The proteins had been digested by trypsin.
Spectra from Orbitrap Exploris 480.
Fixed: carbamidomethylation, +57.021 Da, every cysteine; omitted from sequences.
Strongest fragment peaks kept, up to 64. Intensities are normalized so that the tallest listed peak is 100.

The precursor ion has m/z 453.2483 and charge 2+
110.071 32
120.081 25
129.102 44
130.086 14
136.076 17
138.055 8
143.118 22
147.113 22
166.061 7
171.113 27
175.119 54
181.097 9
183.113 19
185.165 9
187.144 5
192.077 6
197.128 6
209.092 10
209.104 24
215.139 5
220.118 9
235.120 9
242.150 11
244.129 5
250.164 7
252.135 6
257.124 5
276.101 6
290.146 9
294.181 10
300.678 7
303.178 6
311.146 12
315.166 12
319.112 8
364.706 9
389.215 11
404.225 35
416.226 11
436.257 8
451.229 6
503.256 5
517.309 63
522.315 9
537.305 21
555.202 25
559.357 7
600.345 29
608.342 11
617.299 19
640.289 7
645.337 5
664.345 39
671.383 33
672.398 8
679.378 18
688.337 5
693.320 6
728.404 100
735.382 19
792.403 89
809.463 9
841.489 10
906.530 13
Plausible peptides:
1) LGAM(+15.99)LTQR, probability 0.99
Elemental formula: C37H68N12O12S
Explained intensity: 48%
Bond coverage: 7 of 7
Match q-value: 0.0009
Termini: one end was not made by the enzyme
Residues whose order the peaks leave open: none
Annotated peaks: 143.118 a2; 171.113 b2; 175.119 y1; 242.150 b3; 276.101 internal GAM(+15.99); 303.178 y2; 404.225 y3; 517.309 y4; 600.345 y5-CH4SO; 664.345 y5; 671.383 y6-CH4SO; 728.404 y7-CH4SO; 735.382 y6; 792.403 y7